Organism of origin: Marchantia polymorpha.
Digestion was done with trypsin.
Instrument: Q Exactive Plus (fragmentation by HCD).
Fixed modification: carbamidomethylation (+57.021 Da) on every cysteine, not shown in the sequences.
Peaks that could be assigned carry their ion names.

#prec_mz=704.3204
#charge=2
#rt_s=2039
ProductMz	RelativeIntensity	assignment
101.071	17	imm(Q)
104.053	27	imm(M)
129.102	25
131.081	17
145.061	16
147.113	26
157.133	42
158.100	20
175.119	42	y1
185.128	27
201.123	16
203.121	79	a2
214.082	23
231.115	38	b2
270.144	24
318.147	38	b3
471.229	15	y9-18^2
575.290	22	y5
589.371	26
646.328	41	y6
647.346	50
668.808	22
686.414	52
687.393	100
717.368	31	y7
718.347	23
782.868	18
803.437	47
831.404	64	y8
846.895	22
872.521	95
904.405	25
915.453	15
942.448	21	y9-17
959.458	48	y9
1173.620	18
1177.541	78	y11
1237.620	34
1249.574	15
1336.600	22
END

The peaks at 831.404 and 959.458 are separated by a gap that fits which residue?
The separation is 128.054, consistent with glutamine (Q) at residue mass 128.059.

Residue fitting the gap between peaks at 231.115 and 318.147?
The observed gap, 87.032, agrees with the residue mass of serine (S), 87.032.

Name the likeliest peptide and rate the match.
MVSMQNAAQNGTR, 90%

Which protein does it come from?
Uncharacterized protein (Mp_5g03800, A0AAF6BEN3), residues 522 to 534; it is shared, with other genes numbering 1.

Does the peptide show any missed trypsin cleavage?
There are none.

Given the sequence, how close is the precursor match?
Theoretical m/z = 704.3270, thus error = -9.4 ppm.

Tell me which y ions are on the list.
y1, y5, y6, y7, y8, y9 and y11.